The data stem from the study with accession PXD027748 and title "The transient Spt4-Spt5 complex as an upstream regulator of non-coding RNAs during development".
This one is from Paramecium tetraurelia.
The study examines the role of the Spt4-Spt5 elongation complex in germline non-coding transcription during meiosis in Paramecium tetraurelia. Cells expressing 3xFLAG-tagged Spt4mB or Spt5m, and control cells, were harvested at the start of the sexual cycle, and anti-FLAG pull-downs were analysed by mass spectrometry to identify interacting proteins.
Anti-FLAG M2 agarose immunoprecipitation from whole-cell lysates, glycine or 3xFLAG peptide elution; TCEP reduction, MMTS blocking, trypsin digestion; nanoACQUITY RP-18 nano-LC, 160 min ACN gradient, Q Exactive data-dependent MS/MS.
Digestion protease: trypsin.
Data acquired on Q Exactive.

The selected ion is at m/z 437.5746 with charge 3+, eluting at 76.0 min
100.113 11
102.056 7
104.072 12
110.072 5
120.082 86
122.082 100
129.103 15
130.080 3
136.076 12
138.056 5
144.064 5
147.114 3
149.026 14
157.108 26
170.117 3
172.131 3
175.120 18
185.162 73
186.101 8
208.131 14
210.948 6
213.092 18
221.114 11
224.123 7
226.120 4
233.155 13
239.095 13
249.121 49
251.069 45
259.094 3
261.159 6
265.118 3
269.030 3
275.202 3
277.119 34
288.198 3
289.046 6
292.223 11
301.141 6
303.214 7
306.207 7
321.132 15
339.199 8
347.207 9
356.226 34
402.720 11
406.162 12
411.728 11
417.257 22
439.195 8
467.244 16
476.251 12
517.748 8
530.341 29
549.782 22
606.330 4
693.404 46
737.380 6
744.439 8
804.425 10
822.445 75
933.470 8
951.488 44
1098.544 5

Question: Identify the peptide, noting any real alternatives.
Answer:
1. VIFEEYLNKR, probability 99%

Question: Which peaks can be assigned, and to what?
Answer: 102.06: immonium E, 120.08: immonium F, 136.08: immonium Y, 157.11: y1-H2O+, 175.12: y1+, 185.16: a2+, 259.09: int EE, 261.16: int IF, 277.12: int FE, 303.21: y2+, 347.21: y5++, 356.23: int LNK, 402.72: y6-H2O++, 406.16: int FEE, 411.73: y6++, 417.26: y3+, 467.24: y7-H2O++, 476.25: y7++, 530.34: y4+, 549.78: y8++, 606.33: y9++, 693.40: y5+, 822.45: y6+, 933.47: y7-H2O+, 951.49: y7+

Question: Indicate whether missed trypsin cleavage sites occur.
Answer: The number of missed sites is 1: after K9.

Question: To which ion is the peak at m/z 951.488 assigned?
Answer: m/z 951.488 is due to y7+, that is, the last 7 residues (EEYLNKR), charge 1+.